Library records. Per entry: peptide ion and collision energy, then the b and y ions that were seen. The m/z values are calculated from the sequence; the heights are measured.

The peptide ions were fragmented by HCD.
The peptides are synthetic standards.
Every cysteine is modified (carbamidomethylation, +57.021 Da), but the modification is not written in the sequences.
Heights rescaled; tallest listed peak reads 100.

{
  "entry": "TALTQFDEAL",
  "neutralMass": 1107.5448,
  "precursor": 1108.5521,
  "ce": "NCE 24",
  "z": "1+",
  "msms": [[286.176, 12, "b3"], [387.224, 13, "b4"], [515.282, 32, "b5"], [594.277, 16, "y5"], [662.351, 45, "b6"], [722.336, 33, "y6"], [777.378, 54, "b7"], [823.383, 26, "y7"], [906.420, 61, "b8"], [936.467, 11, "y8"], [977.457, 100, "b9"]]
}

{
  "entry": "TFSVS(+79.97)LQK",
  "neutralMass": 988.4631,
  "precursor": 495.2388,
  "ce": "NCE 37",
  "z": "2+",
  "msms": [[147.113, 100, "y1"], [249.123, 27, "b2"], [275.171, 23, "y2"], [388.255, 16, "y3"], [741.354, 14, "y6"]]
}

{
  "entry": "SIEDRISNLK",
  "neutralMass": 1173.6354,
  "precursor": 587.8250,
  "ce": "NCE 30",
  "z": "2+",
  "msms": [[147.113, 50, "y1"], [201.123, 29, "b2"], [260.197, 19, "y2"], [330.166, 3, "b3"], [365.732, 15, "y6++"], [374.240, 7, "y3"], [423.246, 18, "y7++"], [445.193, 3, "b4"], [458.230, 3, "b8++"], [461.272, 11, "y4"], [487.767, 14, "y8++"], [514.772, 3, "b9++"], [544.309, 10, "y9++"], [574.356, 5, "y5"], [601.294, 16, "b5"], [714.378, 9, "b6"], [730.457, 11, "y6"], [801.410, 15, "b7"], [845.484, 14, "y7"], [915.453, 100, "b8"], [974.527, 61, "y8"], [1028.537, 42, "b9"]]
}

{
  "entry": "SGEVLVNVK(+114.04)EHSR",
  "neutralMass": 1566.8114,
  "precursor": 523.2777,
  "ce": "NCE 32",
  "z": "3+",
  "msms": [[145.061, 39, "b2"], [175.119, 6, "y1"], [262.151, 15, "y2"], [274.103, 78, "b3"], [373.172, 17, "b4"], [385.699, 11, "y5++"], [399.210, 20, "y3"], [435.233, 20, "y6++"], [486.256, 5, "b5"], [492.254, 59, "y7++"], [528.253, 33, "y4"], [541.789, 79, "y8++"], [598.331, 100, "y9++"], [647.865, 48, "y10++"], [712.386, 13, "y11++"], [740.897, 14, "y12++"], [770.390, 47, "y5"], [869.459, 22, "y6"], [983.502, 56, "y7"], [1082.570, 18, "y8"], [1195.654, 4, "y9"]]
}

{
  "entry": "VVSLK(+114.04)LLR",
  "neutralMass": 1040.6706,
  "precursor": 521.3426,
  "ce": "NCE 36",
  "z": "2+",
  "msms": [[175.119, 9, "y1"], [199.144, 12, "b2"], [286.176, 3, "b3"], [288.203, 6, "y2"], [378.758, 2, "y5++"], [401.287, 9, "y3"], [422.274, 3, "y6++"], [643.425, 17, "y4"], [756.509, 10, "y5"], [843.541, 100, "y6"], [942.609, 9, "y7"]]
}

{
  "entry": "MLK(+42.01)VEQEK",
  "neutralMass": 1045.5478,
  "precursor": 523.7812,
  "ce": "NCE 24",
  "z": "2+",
  "msms": [[147.113, 12, "y1"], [245.132, 29, "b2"], [276.155, 6, "y2"], [386.207, 2, "b6++"], [401.719, 32, "y6++"], [404.214, 10, "y3"], [415.237, 51, "b3"], [458.261, 33, "y7++"], [514.306, 14, "b4"], [533.257, 27, "y4"], [632.325, 70, "y5"], [643.348, 4, "b5"], [771.407, 3, "b6"], [802.430, 100, "y6"], [900.450, 5, "b7"], [915.515, 21, "y7"]]
}

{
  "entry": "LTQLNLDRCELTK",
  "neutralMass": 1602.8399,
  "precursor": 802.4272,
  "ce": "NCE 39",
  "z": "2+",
  "msms": [[147.113, 91, "y1"], [215.139, 36, "b2"], [248.160, 100, "y2"], [343.198, 42, "b3"], [361.245, 23, "y3"], [650.318, 18, "y5"], [806.419, 76, "y6"], [921.446, 30, "y7"], [954.537, 19, "b8"], [1034.530, 38, "y8"], [1114.567, 9, "b9"], [1148.573, 84, "y9"], [1243.610, 66, "b10"], [1261.657, 76, "y10"], [1389.715, 19, "y11"]]
}

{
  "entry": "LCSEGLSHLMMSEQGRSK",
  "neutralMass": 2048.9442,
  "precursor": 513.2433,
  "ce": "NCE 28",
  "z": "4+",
  "msms": [[147.113, 10, "y1"], [274.122, 33, "b2"], [288.167, 4, "y5++"], [352.688, 3, "y6++"], [396.204, 3, "y7++"], [447.267, 15, "y4"], [461.724, 4, "y8++"], [501.918, 3, "y13+++"], [520.926, 19, "y14+++"], [527.244, 11, "y9++"], [563.940, 8, "y15+++"], [583.786, 12, "y10++"], [592.950, 100, "y16+++"], [635.287, 3, "b17+++"], [646.294, 66, "y17+++"], [652.316, 14, "y11++"], [695.832, 25, "y12++"], [704.369, 9, "y6"], [752.374, 4, "y13++"], [780.885, 76, "y14++"], [791.401, 13, "y7"], [845.406, 20, "y15++"], [888.922, 8, "y16++"], [922.441, 11, "y8"], [1053.482, 8, "y9"], [1166.566, 3, "y10"]]
}

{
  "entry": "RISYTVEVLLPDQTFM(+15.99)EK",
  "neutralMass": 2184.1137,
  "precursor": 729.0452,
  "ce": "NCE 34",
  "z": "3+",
  "msms": [[147.113, 8, "y1"], [276.155, 3, "y2"], [311.171, 2, "b5++"], [360.706, 4, "b6++"], [423.191, 9, "y3"], [425.227, 16, "b7++"], [474.761, 5, "b8++"], [506.226, 23, "y8++"], [520.288, 2, "b4"], [562.768, 4, "y9++"], [570.259, 9, "y4"], [621.336, 12, "b5"], [671.307, 10, "y5"], [720.404, 24, "b6"], [799.365, 8, "y6"], [849.446, 100, "b7"], [914.392, 10, "y7"], [948.515, 77, "b8"], [1011.445, 57, "y8"], [1061.599, 52, "b9"], [1124.529, 9, "y9"], [1174.683, 14, "b10"], [1237.613, 2, "y10"]]
}

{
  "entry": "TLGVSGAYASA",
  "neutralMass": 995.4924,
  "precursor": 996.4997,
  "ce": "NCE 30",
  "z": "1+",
  "msms": [[177.087, 23, "y2"], [215.139, 46, "b2"], [248.124, 16, "y3"], [272.160, 100, "b3"], [371.229, 30, "b4"], [411.187, 22, "y4"], [458.261, 23, "b5"], [586.320, 68, "b7"], [749.383, 38, "b8"], [820.420, 19, "b9"]]
}

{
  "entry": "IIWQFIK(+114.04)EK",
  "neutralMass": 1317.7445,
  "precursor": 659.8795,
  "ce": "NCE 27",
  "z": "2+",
  "msms": [[147.113, 8, "y1"], [227.175, 30, "b2"], [276.155, 4, "y2"], [413.255, 6, "b3"], [518.293, 20, "y3"], [541.313, 7, "b4"], [546.795, 70, "y7++"], [603.338, 14, "y8++"], [631.377, 25, "y4"], [688.382, 4, "b5"], [778.446, 60, "y5"], [906.504, 45, "y6"], [1043.604, 5, "b7"], [1092.584, 100, "y7"], [1205.668, 8, "y8"]]
}